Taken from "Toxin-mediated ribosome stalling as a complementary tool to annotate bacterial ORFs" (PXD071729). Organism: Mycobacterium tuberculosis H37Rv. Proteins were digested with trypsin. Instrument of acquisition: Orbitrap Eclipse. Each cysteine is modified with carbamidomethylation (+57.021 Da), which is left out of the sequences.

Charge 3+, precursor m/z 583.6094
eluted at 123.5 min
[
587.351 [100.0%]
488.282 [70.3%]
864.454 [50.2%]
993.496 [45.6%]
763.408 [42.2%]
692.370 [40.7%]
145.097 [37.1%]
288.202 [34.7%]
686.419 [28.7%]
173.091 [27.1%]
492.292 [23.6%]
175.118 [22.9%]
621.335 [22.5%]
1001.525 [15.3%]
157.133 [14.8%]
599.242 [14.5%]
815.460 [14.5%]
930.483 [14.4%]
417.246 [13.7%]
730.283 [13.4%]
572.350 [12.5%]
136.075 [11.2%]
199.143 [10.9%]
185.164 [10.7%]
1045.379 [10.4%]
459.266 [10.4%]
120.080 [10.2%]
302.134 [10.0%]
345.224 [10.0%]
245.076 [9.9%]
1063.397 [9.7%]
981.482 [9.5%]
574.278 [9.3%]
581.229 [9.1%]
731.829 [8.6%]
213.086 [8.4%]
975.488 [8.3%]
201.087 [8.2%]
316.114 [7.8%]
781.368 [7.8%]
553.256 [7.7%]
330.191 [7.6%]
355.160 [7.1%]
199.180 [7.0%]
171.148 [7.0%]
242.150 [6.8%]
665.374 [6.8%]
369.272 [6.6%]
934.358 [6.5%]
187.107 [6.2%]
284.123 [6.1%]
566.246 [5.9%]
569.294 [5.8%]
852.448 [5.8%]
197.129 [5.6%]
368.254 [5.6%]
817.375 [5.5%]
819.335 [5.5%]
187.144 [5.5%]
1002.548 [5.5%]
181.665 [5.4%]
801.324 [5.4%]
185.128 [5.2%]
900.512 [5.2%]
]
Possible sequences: {"DGTGAGSAMADEVVAEIR": "99%"}
Mods: none
Formula: C70H117N21O29S
Monoisotopic mass: 1747.8047 Da
Matched intensity: 39%
Cleavages seen: 9 of 17
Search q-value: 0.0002
Protein: Putative short-chain type dehydrogenase/reductase Rv0148 (Rv0148, P96825)
Precursor neutral mass: 1747.806 Da
Order taken from the database: D1-M9
Fragment ions: {"y1": 175.118, "y2": 288.202, "int. ADE": 316.114, "y3": 417.246, "y4": 488.282, "y5": 587.351, "b8-H2O": 599.242, "y6": 686.419, "b9-H2O": 730.283, "b10-H2O": 801.324, "y7": 815.460, "b10": 819.335, "y8": 930.483, "b11": 934.358, "y9": 1001.525, "b12-H2O": 1045.379, "b12": 1063.397}